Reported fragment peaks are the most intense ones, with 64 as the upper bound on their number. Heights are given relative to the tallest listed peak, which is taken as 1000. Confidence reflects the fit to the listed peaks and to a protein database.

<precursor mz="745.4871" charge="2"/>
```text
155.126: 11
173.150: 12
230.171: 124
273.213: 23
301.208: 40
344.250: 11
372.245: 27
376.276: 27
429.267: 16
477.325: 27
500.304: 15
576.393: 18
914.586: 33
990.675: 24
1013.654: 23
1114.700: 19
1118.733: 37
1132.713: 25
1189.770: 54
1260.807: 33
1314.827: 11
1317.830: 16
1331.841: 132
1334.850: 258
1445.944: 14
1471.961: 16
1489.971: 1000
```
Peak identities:
- parent, 1489.971
- cleaved tag, 230.171
- y8, 1189.770
- b1, 301.208
- y7, 1118.733
- b6, 914.586
- y1, 376.276
- b2, 372.245
- y2, 477.325
- y5, 990.675
- b7, 1013.654
- a1, 273.213
- b8, 1114.700
- y3, 576.393
- b3, 429.267
- b4, 500.304
- a2, 344.250
Putative peptide: [TMT6plex]-AAGAGK[TMT6plex]VTK[TMT6plex] [0.99]
Modified residues: a TMT 6/10/11-plex tag on the N-terminus, a TMT 6/10/11-plex tag on K6 and a TMT 6/10/11-plex tag on K9
Share of listed intensity explained: 74%
Cleavages seen: 7 of 8
Order taken from the database: G5-K6

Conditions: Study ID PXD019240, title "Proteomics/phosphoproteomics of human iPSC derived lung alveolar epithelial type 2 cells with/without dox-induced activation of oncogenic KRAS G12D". The origin of the sample is Homo sapiens. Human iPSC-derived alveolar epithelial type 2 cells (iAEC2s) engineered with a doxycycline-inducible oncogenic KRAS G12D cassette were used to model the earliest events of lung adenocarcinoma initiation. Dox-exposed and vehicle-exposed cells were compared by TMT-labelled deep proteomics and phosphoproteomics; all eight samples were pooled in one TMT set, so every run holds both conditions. Conditions of this sample: strain: iPSC line with NKX2-1 GFP and SFTPC tdTomato reporters; material: iPSC-derived alveolar epithelial type 2 cells; genotype: doxycycline-inducible KRAS G12D in AAVS1; extract: whole proteome; tmt mix: doxycycline vs vehicle. The digestion used trypsin. Instrument | Q Exactive HF-X. Where isotope peaks gave a fragment's charge, it was converted to its singly charged m/z.